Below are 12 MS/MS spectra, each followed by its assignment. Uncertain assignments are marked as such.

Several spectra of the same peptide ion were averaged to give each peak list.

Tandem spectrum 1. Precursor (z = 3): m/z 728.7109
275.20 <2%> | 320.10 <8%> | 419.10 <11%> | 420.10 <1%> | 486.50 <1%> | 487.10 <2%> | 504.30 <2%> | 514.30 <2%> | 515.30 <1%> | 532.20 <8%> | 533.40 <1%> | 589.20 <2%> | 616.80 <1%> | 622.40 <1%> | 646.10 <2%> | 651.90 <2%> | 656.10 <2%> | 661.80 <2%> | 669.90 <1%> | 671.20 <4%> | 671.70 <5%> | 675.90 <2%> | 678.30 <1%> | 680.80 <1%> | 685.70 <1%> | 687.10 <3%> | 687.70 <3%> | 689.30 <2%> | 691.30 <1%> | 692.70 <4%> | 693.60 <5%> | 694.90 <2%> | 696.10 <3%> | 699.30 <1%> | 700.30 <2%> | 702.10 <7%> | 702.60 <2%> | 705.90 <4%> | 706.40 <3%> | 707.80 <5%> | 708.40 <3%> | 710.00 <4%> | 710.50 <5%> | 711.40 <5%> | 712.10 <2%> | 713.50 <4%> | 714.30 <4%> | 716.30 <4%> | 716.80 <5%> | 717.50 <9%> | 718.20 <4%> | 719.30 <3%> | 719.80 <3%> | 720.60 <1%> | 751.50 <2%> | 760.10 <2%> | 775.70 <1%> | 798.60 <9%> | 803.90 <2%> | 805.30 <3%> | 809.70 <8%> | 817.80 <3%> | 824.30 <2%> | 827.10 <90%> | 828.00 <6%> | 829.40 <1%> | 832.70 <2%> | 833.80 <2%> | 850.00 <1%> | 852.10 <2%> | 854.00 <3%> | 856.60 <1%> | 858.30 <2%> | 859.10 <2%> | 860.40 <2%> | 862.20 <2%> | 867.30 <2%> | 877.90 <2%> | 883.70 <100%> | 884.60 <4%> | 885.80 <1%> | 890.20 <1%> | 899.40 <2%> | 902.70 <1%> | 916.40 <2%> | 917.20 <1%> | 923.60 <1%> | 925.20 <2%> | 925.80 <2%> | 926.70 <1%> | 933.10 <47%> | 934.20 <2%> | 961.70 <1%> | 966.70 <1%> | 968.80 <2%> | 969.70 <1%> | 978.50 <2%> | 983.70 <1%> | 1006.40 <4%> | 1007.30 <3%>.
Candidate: DGFVIGEGSAALVLEELEHAK
Est. probability: 0.99
Modified residues: none | Calculated monoisotopic mass: 2183.1110 Da | Explained intensity: 56%
Assigned peaks: y(17)++ 883.70, y(16)++ 827.10, y(18)++ 933.10, b(4) 419.10, y(15)++ 798.60, b(3) 320.10, b(5) 532.20, b(7) 718.20, b(9) 862.20, b(7)-H2O 700.30, b(4) 13C 420.10

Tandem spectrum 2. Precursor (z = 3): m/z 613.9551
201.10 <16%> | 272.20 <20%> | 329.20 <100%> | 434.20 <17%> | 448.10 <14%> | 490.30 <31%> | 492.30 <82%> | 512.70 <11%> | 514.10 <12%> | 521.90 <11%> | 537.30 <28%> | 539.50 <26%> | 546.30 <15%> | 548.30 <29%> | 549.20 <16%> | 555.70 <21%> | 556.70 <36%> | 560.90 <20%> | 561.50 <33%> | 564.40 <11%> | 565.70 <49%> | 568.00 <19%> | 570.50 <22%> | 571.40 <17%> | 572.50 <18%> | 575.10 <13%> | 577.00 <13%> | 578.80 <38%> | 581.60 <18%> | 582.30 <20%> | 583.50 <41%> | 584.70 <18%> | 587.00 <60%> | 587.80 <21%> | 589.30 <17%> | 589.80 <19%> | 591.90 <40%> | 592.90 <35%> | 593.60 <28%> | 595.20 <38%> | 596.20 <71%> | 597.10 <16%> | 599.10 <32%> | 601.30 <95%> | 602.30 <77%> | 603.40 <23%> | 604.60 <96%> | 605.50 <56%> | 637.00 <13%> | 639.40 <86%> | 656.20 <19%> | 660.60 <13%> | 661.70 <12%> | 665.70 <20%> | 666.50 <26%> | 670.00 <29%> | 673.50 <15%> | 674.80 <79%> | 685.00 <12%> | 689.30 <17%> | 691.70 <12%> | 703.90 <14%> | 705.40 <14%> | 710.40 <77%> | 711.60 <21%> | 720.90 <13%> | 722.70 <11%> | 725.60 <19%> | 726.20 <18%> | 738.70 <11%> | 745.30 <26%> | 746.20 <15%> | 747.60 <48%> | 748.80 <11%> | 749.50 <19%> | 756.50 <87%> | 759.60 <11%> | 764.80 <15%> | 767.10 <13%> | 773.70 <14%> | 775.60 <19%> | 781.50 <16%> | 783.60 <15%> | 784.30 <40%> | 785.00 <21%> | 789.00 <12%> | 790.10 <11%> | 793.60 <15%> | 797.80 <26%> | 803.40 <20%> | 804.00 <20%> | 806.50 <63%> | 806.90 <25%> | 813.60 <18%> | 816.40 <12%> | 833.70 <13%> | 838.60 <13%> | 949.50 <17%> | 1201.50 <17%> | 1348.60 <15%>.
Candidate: DLDSATAAAENAAFYGPR
Est. probability: 0.99
Modified residues: none | Calculated monoisotopic mass: 1838.8435 Da | Explained intensity: 37%
Assigned peaks: y(3) 329.20, b(13)++ 601.30, b(15)++ 756.50, y(5) 639.40, y(4) 492.30, b(14)++ 674.80, y(6) 710.40, y(16)++ 806.50, b(12)++ 565.70, b(15)-H2O++ 747.60, y(13)++ 670.00, y(10)++ 548.30, b(8) 745.30, b(16)++ 785.00, y(6) 13C 711.60, y(2) 272.20, b(13) 1201.50, y(7) 781.50, a(2) 201.10, b(14) 1348.60, b(8) 13C 746.20, y(14)++ 705.40, b(17)++ 833.70, b(9) 816.40, y(9)++ 512.70

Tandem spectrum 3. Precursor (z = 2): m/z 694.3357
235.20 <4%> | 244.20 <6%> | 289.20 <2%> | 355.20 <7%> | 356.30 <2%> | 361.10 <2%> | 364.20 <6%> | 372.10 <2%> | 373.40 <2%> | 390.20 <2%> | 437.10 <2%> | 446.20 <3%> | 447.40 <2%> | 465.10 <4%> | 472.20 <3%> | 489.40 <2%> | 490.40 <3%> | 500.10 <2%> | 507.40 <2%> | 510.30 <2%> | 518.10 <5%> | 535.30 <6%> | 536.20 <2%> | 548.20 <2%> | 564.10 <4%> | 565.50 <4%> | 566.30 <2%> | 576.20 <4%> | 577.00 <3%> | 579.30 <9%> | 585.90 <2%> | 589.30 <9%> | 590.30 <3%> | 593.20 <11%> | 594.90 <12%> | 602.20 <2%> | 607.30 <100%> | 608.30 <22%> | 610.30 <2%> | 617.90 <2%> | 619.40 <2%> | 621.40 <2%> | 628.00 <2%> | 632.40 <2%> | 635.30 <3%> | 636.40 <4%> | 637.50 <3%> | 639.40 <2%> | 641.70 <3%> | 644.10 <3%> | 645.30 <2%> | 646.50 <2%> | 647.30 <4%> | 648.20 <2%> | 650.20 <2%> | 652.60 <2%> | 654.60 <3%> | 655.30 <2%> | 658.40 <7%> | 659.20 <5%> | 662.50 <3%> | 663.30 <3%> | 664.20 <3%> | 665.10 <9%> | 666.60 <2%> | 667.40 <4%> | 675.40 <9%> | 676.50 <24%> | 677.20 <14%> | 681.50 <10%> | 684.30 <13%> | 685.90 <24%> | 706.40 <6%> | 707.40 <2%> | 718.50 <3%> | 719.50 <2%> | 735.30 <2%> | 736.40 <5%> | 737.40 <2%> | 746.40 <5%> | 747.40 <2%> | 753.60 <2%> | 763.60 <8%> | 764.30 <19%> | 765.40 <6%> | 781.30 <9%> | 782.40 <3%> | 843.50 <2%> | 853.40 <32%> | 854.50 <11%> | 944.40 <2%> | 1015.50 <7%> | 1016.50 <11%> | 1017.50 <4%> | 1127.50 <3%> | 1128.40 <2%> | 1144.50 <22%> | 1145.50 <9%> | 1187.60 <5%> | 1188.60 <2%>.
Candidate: AEGNYFVPHEPK
Est. probability: 0.99
Modified residues: none | Calculated monoisotopic mass: 1386.6568 Da | Explained intensity: 49%
Assigned peaks: y(5) 607.30, y(7) 853.40, y(5) 13C 608.30, b(10) 1144.50, b(7)-NH3 764.30, y(7) 13C 854.50, y(8) 1016.50, b(7) 781.30, b(10) 13C 1145.50, y(5)-H2O 589.30, b(9) 1015.50, b(7)-NH3 13C 765.40, y(2) 244.20, b(5) 535.30, y(6) 706.40, b(5)-NH3 518.10, y(10) 1187.60, y(8) 13C 1017.50, b(10)-NH3 1127.50, b(7) 13C 782.40, b(5) 13C 536.20, y(10) 13C 1188.60, y(4) 510.30, y(6) 13C 707.40, b(10)-NH3 13C 1128.40, b(4) 372.10

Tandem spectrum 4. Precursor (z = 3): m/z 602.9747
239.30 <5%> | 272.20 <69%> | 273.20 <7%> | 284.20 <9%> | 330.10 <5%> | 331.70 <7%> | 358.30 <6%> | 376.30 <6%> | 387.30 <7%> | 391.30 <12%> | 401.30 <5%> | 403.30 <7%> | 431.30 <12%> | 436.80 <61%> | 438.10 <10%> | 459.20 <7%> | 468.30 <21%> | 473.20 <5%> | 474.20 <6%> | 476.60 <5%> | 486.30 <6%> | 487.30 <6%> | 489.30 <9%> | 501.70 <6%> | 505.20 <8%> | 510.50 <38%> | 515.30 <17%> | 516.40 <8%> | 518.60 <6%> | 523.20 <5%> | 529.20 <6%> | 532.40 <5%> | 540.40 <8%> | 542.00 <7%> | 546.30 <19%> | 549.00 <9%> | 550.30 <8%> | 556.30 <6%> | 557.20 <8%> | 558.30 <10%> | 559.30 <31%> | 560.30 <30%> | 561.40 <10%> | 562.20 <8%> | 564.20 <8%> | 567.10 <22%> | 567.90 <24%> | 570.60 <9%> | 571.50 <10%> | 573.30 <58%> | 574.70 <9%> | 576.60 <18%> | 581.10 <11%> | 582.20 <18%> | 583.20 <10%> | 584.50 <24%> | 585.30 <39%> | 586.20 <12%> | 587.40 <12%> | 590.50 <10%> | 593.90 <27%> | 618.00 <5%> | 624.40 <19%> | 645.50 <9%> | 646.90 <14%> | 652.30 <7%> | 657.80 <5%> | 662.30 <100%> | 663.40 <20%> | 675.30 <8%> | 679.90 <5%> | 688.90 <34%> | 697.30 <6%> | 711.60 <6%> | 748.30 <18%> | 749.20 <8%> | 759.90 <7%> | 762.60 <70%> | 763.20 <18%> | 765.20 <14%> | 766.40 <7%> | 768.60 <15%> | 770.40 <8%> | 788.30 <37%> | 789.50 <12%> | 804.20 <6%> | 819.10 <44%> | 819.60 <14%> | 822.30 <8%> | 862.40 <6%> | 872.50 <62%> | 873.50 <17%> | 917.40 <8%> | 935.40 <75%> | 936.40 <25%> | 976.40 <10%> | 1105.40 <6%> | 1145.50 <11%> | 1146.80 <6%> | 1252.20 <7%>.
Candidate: GILFEDIM(+15.99)PIFQDPR
Est. probability: 0.99
Modified residues: oxidation on M8 | Calculated monoisotopic mass: 1805.9022 Da | Explained intensity: 56%
Assigned peaks: y(5) 662.30, b(8) 935.40, y(12)++ 762.60, y(2) 272.20, y(7) 872.50, y(7)++ 436.80, b(10)++ 573.30, y(13)++ 819.10, y(8)++ 510.50, b(7) 788.30, y(11)++ 688.90, b(8) 13C 936.40, y(9)++ 567.10, b(8)++ 468.30, y(5) 13C 663.40, y(10)++ 624.40, y(4) 515.30, y(7) 13C 873.50, b(13)++ 768.60, b(11)++ 646.90, b(4) 431.30, b(10) 1145.50, b(3) 284.20, b(6) 675.30, b(7)-H2O 770.40, y(4) 13C 516.40, b(8)-H2O 917.40, y(3) 387.30, a(4) 403.30, y(5)++ 331.70, b(8)-H2O++ 459.20

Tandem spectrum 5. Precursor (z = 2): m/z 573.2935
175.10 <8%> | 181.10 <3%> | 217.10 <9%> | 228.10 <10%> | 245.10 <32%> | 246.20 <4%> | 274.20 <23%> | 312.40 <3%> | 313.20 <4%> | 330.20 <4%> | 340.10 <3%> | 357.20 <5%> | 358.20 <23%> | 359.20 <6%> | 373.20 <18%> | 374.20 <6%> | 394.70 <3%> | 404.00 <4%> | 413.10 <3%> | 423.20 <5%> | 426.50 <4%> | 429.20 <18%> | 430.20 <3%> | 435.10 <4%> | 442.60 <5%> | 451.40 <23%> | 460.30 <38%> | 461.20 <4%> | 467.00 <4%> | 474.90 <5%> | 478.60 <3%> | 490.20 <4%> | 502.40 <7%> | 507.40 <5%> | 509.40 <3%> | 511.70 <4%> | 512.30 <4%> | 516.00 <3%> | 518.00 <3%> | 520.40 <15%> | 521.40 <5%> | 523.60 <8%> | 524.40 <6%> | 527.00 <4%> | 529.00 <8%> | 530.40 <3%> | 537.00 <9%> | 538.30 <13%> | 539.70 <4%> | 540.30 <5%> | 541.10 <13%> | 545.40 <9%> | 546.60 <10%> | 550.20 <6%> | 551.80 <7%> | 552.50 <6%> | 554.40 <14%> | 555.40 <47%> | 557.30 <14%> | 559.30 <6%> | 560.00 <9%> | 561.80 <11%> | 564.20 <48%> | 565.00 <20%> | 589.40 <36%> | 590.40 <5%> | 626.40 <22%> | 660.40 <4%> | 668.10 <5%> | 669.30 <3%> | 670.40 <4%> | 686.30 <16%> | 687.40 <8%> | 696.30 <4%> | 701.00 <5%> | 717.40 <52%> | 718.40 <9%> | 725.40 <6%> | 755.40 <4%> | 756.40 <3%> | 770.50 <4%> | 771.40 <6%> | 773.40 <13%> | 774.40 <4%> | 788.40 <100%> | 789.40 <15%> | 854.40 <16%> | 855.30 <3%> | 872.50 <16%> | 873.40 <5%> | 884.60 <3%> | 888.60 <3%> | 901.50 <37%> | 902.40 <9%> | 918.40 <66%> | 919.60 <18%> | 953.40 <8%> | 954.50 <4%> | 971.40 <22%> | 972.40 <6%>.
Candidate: DEIAQESVVR
Est. probability: 0.99
Modified residues: none | Calculated monoisotopic mass: 1144.5724 Da | Explained intensity: 58%
Assigned peaks: y(7) 788.40, y(6) 717.40, precursor-H2O++ 564.20, y(4) 460.30, y(8) 901.50, y(5) 589.40, b(2) 245.10, y(8)++ 451.40, y(2) 274.20, b(3) 358.20, b(9) 971.40, y(3) 373.20, b(4) 429.20, b(8) 872.50, b(6) 686.30, b(8)-H2O 854.40, y(7) 13C 789.40, b(5) 557.30, b(7) 773.40, b(2)-NH3 228.10, a(2) 217.10, y(6) 13C 718.40, y(8) 13C 902.40, b(9)-H2O 953.40, b(6) 13C 687.40, y(1) 175.10, y(3) 13C 374.20, y(7)-NH3 771.40, b(9) 13C 972.40, b(8) 13C 873.40, b(5)-NH3 540.30, y(5) 13C 590.40, y(4) 13C 461.20, a(3) 330.20, b(7)-H2O 755.40, b(7) 13C 774.40, y(7)-H2O 770.50, b(3)-H2O 340.10, b(4) 13C 430.20

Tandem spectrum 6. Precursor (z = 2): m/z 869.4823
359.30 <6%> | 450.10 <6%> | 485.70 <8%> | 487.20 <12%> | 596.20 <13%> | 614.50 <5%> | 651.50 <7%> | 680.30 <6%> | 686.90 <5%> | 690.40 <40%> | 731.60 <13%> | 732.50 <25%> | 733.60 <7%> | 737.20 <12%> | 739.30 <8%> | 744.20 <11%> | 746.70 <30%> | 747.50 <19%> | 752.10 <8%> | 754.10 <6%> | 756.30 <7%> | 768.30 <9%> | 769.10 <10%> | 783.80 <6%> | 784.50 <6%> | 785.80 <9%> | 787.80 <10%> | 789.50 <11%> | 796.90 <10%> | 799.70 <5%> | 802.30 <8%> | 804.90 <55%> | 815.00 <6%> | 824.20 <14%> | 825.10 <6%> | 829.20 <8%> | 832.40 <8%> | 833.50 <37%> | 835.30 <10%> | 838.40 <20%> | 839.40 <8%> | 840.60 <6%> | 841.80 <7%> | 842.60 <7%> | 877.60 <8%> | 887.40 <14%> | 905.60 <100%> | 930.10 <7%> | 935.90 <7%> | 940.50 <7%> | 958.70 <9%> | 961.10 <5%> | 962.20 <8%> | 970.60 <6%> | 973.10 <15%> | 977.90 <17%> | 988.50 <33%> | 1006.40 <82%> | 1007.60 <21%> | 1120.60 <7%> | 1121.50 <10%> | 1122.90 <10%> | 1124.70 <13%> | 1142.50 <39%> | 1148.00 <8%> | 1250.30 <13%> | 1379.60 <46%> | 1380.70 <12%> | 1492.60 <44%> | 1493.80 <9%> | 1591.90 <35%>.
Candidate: EFYRPIVTPFELVK
Est. probability: 0.99
Modified residues: none | Calculated monoisotopic mass: 1736.9501 Da | Explained intensity: 58%
Assigned peaks: b(7) 905.60, b(8) 1006.40, y(13)++ 804.90, b(11) 1379.60, b(12) 1492.60, b(11)++ 690.40, y(10) 1142.50, y(7) 833.50, b(13) 1591.90, b(8)-H2O 988.50, y(6) 732.50, b(8) 13C 1007.60, b(7)-H2O 887.40, b(4) 596.20, y(10)-H2O 1124.70, y(12)++ 731.60, b(11) 13C 1380.70, b(6)-NH3 789.50, y(6) 13C 733.60, y(3) 359.30

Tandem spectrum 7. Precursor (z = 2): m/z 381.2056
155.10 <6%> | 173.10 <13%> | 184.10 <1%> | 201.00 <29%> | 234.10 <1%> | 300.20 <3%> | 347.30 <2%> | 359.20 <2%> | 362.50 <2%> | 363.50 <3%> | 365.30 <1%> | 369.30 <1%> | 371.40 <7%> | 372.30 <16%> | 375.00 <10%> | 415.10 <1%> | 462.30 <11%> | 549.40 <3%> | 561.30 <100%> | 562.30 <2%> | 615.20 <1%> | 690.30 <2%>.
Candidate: AEVDLSK
Est. probability: 0.99
Modified residues: none | Calculated monoisotopic mass: 760.3967 Da | Explained intensity: 83%
Assigned peaks: y(5) 561.30, b(2) 201.00, precursor-H2O++ 372.30, a(2) 173.10, y(4) 462.30, b(3) 300.20, y(3) 347.30, y(6) 690.30, y(5) 13C 562.30, y(2) 234.10, b(4) 415.10

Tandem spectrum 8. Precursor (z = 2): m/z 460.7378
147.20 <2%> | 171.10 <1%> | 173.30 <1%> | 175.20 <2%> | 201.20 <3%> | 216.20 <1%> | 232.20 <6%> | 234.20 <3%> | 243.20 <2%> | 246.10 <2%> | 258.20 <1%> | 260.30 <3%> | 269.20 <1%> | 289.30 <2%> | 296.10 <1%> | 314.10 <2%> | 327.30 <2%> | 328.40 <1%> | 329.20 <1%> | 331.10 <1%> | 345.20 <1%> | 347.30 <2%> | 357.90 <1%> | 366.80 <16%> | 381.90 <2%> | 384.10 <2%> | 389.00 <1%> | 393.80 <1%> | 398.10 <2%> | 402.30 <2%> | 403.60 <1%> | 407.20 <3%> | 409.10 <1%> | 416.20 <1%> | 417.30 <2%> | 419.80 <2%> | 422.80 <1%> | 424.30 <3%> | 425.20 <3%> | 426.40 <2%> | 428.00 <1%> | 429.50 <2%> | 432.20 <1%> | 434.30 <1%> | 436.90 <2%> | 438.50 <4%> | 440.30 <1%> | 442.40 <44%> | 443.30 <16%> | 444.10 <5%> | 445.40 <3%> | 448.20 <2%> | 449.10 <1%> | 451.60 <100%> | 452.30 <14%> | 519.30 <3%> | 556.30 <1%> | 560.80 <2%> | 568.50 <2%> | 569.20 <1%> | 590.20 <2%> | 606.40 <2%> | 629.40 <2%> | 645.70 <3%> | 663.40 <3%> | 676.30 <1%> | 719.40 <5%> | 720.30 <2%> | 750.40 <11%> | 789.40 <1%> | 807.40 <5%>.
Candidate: IGSGSGDLSK
Est. probability: 0.99
Modified residues: none | Calculated monoisotopic mass: 919.4611 Da | Explained intensity: 45%
Assigned peaks: precursor-H2O++ 451.60, y(8)-H2O++ 366.80, y(8) 750.40, y(9) 807.40, y(7) 663.40, y(5)++ 260.30, y(2) 234.20, y(5) 519.30, y(3) 347.30, y(6) 606.40

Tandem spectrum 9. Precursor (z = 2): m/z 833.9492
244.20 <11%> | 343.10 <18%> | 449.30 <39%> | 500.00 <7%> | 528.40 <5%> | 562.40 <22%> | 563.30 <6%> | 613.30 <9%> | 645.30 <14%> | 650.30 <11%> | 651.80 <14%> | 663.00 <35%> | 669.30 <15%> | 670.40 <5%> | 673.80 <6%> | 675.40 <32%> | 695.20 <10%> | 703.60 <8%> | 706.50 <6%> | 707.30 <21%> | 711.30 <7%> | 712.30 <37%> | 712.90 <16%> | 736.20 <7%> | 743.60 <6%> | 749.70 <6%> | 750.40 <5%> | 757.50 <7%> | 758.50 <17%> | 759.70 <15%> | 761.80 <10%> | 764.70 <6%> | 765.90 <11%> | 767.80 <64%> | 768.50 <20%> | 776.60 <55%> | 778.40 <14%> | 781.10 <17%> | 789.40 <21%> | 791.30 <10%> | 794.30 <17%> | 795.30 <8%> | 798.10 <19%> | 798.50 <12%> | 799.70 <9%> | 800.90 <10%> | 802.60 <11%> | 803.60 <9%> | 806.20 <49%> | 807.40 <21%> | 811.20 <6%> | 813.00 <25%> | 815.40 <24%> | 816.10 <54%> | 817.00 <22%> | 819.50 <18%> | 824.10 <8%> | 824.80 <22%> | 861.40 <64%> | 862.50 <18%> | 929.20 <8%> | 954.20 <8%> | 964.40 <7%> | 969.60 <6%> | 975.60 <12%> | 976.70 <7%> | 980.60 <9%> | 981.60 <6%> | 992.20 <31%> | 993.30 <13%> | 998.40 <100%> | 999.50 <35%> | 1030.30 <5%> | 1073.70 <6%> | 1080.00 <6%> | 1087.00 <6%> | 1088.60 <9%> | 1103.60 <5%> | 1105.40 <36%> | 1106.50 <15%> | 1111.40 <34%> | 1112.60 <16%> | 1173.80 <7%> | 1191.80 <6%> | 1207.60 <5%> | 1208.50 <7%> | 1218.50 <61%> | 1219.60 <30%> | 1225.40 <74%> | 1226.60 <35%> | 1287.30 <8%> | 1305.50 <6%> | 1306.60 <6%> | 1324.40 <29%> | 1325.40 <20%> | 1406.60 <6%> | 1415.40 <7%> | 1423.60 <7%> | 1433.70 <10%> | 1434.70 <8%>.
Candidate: DQVVNLHWLLSQSK
Est. probability: 0.99
Modified residues: none | Calculated monoisotopic mass: 1665.8839 Da | Explained intensity: 57%
Assigned peaks: y(8) 998.40, y(10) 1225.40, y(7) 861.40, b(10) 1218.50, y(13)++ 776.60, b(7) 806.20, y(4) 449.30, y(12)++ 712.30, b(9) 1105.40, y(11)++ 663.00, y(10) 13C 1226.60, y(8) 13C 999.50, y(9) 1111.40, y(6) 675.40, b(8) 992.20, b(10) 13C 1219.60, y(11) 1324.40, y(5) 562.40, precursor-H2O++ 824.80, y(11) 13C 1325.40, y(7) 13C 862.50, b(3) 343.10, y(9) 13C 1112.60, b(6) 669.30, b(9) 13C 1106.50, b(8) 13C 993.30, b(12) 1433.70, y(10)++ 613.30, b(12) 13C 1434.70, y(10)-NH3 1208.50, y(12) 1423.60, a(8) 964.40, b(11) 1305.50, y(12)-NH3 1406.60, y(5) 13C 563.30, y(10)-H2O 1207.60, b(6) 13C 670.40

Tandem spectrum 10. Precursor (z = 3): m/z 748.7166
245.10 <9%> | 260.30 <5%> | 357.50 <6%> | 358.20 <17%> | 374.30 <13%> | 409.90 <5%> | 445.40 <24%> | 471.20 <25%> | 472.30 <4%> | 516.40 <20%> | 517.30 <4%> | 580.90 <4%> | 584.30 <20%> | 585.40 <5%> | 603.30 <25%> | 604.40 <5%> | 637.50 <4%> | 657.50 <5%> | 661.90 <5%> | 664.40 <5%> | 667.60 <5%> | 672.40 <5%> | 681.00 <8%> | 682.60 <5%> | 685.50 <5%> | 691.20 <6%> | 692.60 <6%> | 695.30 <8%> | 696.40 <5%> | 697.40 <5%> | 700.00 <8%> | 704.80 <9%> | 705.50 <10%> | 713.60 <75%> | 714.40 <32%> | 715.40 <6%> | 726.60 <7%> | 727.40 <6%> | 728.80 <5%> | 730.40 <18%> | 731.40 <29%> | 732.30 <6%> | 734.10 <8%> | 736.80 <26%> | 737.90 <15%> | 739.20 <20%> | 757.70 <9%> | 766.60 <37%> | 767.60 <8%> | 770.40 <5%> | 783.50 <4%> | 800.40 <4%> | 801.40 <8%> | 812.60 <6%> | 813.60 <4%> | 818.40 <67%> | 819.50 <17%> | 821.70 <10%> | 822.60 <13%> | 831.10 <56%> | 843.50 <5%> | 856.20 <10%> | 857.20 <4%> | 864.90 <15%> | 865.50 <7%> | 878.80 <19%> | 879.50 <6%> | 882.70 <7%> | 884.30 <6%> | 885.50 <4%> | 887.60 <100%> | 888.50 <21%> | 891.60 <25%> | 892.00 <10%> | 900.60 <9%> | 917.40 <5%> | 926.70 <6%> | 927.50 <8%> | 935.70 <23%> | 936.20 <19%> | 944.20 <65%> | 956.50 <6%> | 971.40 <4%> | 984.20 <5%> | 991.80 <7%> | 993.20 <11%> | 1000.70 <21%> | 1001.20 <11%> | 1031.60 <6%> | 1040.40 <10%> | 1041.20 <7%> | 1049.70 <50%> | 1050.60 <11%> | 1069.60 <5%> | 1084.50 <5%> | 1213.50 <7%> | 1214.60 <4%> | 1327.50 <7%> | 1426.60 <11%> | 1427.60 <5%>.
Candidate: DEIILEGNSLENVSQSAANIK
Est. probability: 0.50
Not ruled out: DEIIIEGNSLENVSQSAANIK - 0.50
The sequence fits with Ile and with Leu.
Assigned peaks (first sequence): y(17)++ 887.60, y(8) 818.40, y(18)++ 944.20, y(16)++ 831.10, b(20)++ 1049.70, y(15)++ 766.60, y(7) 731.40, b(4) 471.20, b(17)-H2O++ 891.60, y(6) 603.30, y(4) 445.40, y(19)++ 1000.70, b(5) 584.30, y(5) or y(10)++ 516.40, b(18)++ 936.20, b(3) 358.20, y(8) 13C 819.50, b(16)++ 864.90, y(3) 374.30, b(19)++ 993.20, b(13) 1426.60, b(15)++ 821.70, b(16)-H2O++ 856.20, b(17)++ 900.60, b(13)-H2O++ 704.80, b(14)++ or y(15)-H2O++ 757.70, b(2) 245.10, b(6)-H2O 695.30, y(13)++ 681.00, y(8)-NH3 801.40, b(11) 1213.50, y(7) 13C 732.30, y(10) 1031.60, y(2) 260.30, b(13) 13C 1427.60, b(7) 770.40, y(6) 13C 604.40, b(10) 1084.50, b(12)++ 664.40, b(9) 971.40, y(11)++ 580.90, y(12)++ 637.50, y(8)-H2O 800.40, b(4) 13C 472.30, b(11) 13C 1214.60

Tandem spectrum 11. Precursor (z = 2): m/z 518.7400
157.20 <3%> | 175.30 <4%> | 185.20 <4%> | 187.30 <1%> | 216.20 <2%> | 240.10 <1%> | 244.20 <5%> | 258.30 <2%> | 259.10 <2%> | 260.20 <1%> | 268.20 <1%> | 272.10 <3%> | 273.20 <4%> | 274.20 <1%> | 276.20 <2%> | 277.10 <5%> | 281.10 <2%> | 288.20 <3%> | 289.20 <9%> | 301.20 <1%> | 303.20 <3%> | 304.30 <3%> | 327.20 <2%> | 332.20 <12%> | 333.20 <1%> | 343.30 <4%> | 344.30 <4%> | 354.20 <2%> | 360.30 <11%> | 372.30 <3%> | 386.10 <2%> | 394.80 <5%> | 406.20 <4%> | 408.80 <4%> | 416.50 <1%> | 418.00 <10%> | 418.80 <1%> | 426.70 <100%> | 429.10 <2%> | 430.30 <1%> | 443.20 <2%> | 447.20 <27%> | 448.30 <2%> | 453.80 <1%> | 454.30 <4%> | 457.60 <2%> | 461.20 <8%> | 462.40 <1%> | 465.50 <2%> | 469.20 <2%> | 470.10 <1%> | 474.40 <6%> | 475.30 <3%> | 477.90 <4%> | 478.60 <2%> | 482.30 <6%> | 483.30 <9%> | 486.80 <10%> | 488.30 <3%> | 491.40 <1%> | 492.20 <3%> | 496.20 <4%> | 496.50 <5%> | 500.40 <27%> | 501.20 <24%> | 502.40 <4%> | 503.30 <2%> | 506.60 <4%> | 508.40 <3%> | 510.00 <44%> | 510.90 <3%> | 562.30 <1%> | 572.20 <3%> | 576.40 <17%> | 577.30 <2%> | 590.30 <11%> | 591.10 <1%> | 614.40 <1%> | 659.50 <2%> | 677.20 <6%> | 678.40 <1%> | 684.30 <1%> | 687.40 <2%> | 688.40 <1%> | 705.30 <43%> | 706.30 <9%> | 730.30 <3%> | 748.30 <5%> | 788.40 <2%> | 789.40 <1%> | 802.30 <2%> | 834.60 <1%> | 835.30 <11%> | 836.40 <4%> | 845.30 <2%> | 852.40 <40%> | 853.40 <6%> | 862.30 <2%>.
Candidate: AIM(+15.99)EESANR
Est. probability: 0.99
Modified residues: oxidation on M3 | Calculated monoisotopic mass: 1035.4655 Da | Explained intensity: 62%
Assigned peaks: y(7)++ 426.70, precursor-H2O++ 510.00, y(6) 705.30, y(7) 852.40, y(4) 447.20, y(5) 576.40, b(3) 332.20, y(7)-NH3 835.30, y(3) 360.30, b(5) 590.30, y(2) 289.20, y(6) 13C 706.30, y(8)++ 483.30, b(4) 461.20, y(7) 13C 853.40, b(7) 748.30, b(2) 185.20, y(7)-NH3 13C 836.40, y(3)-NH3 343.30, y(1) 175.30, b(5)-H2O 572.20, b(7)-H2O 730.30, y(6)-H2O 687.40, b(8) 862.30, y(4) 13C 448.30, y(5) 13C 577.30, y(6)-H2O 13C 688.40, b(4) 13C 462.40

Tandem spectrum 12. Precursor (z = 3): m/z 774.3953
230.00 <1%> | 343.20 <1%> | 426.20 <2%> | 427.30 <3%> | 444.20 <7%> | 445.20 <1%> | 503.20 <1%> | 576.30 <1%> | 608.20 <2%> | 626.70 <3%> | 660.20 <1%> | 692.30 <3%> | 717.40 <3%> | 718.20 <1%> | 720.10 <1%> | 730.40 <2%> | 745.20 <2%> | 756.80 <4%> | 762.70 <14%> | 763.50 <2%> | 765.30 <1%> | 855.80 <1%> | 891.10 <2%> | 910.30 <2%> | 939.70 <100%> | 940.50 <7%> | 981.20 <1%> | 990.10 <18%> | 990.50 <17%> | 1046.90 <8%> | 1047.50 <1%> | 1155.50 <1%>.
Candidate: DNLTPAYLPWFSHYIVTQR
Est. probability: 0.90
Modified residues: none | Calculated monoisotopic mass: 2320.1641 Da | Explained intensity: 66%
Assigned peaks: y(15)++ 939.70, y(16)++ 990.10, y(17)++ 1046.90, b(4) 444.20, y(15)+++ 626.70, b(4)-NH3 427.30, y(11)++ 717.40, b(4) 13C 445.20

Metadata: Source species: Schizosaccharomyces pombe. Fragment ions were generated by CID. The fragment scans are low resolution (about ±0.5 m/z).